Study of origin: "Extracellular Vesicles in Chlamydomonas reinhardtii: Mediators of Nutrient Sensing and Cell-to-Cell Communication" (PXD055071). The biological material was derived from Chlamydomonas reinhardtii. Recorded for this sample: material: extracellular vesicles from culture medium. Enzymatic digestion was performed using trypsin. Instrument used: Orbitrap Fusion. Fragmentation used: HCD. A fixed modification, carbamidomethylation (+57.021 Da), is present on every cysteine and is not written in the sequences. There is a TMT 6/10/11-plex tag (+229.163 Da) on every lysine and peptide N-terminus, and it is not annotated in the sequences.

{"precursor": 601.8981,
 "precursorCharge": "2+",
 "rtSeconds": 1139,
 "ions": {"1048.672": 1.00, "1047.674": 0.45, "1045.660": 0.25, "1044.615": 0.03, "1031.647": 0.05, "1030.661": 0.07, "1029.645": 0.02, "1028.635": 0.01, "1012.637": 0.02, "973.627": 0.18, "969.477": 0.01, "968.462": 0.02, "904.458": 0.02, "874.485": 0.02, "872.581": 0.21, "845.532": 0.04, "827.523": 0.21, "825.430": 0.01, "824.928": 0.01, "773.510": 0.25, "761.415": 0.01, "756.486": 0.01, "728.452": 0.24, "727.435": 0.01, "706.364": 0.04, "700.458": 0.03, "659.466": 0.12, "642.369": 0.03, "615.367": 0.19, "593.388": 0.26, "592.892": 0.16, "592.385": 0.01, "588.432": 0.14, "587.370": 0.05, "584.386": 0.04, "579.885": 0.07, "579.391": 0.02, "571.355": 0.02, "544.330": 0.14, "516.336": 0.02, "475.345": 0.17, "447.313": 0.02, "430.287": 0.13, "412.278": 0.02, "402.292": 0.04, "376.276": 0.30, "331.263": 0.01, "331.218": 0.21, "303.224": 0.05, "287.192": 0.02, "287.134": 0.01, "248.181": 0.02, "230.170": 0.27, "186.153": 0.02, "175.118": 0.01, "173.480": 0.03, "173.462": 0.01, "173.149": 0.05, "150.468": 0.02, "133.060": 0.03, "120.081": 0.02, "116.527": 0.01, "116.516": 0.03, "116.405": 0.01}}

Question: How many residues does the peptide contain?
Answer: A total of 7 residues.

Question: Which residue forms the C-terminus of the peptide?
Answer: Lysine, K.

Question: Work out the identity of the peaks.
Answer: y1 (376.28), intact tag (230.17), prec-NH3++ (593.39), y5 (773.51), b5 (728.45), b6 (827.52), b1 (331.22), y6 (872.58), b4 (615.37), y2 (475.35), prec-H2O++ (592.89), b3 (544.33), y3 (588.43), b2 (430.29), y4 (659.47), a1 (303.22), a4 (587.37), a2 (402.29), a5 (700.46), a3 (516.34), b2-H2O (412.28), y5-NH3 (756.49)

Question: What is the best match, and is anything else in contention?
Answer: TVNALVK 99%

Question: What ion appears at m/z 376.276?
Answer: The annotation at m/z 376.276 is y1, which stands for the last residue (K), charge 1+.

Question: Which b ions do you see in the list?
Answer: b1, b2, b3, b4, b5 and b6.

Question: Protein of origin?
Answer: Uncharacterized protein (CHLRE_07g339150v5, A8ITH8), residues 154 to 160.